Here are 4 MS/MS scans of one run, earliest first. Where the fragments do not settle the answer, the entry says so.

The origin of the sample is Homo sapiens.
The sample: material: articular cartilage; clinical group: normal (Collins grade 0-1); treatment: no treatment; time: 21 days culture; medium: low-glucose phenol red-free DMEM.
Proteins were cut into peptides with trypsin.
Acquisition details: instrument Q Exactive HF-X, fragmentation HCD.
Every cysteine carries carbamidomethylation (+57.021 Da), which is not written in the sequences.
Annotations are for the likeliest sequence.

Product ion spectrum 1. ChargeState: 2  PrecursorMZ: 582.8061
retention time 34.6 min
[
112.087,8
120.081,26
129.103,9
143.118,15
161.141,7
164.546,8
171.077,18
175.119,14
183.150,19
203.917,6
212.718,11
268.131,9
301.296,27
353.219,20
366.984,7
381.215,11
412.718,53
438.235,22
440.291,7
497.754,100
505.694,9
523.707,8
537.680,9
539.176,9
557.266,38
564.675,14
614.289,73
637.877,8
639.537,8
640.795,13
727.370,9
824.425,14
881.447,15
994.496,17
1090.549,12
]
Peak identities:
175.12: y1
557.27: y5
614.29: y6
727.37: y7
824.43: y8
412.72: y8 2+
881.45: y9
994.50: y10
497.75: y10 2+
438.24: b5
1090.55: y11-NH3
143.12: a2
171.08: internal P(ox)G
268.13: internal P(ox)GP
381.22: internal LP(ox)GP
112.09: imm R-NH3
Leading candidate: GLP(ox)GPLGPP(ox)GDR
Chance of being right: 0.70
Not ruled out: another sequence or form [0.30]

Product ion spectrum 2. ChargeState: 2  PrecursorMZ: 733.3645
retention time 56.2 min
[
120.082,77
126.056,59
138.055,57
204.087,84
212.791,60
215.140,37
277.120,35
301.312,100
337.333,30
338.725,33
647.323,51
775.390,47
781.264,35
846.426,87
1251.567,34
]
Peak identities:
647.32: y5
775.39: y6
846.43: y7
1251.57: y10
215.14: b2
277.12: internal FE
120.08: imm F
Leading candidate: LTFEEAQQACLR
Chance of being right: 0.90
Not ruled out: -

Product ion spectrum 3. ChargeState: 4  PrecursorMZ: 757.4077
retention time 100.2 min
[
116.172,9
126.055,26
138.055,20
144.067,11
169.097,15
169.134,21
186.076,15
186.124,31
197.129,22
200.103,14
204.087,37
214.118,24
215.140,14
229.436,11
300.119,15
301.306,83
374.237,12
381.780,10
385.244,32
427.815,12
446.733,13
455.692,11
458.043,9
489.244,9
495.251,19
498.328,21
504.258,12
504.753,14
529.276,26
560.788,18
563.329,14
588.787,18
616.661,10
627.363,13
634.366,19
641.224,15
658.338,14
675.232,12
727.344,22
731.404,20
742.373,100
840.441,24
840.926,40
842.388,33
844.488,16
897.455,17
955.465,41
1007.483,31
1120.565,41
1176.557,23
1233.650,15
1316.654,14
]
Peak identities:
727.34: y8
842.39: y9
955.47: y10
742.37: y15 2+
495.25: y15 3+
840.44: y17 2+
563.33: b5
634.37: b6
446.73: b9 2+
1007.48: b10
504.26: b10 2+
1120.57: b11
560.79: b11 2+
1233.65: b12
529.28: internal PAFNV
Leading candidate: HIAQLAGNSDLILPVPAFNVIN(deam)GGSHAGNK with an M+1 precursor
Chance of being right: 0.75
Not ruled out: another sequence or form [0.25]

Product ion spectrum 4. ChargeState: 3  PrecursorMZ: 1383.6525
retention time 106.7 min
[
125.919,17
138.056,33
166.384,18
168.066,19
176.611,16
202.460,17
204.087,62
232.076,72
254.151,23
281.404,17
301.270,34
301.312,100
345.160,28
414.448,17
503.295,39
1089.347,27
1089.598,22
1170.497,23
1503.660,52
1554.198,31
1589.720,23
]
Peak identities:
503.30: y4
1170.50: y20 2+
1554.20: y27 2+
1589.72: y28 2+
232.08: b2
345.16: b3
Leading candidate: ACLQNSAIIATPEQLQAAYEDGFHQ(deam)CDAGWLADQTVR
Chance of being right: 0.25
Not ruled out: ACLQNSAIIATPEQ(deam)LQAAYEDGFHQCDAGWLADQTVR [0.10]; ACLQNSAIIATPEQLQ(deam)AAYEDGFHQCDAGWLADQTVR [0.10]; another sequence or form [0.55]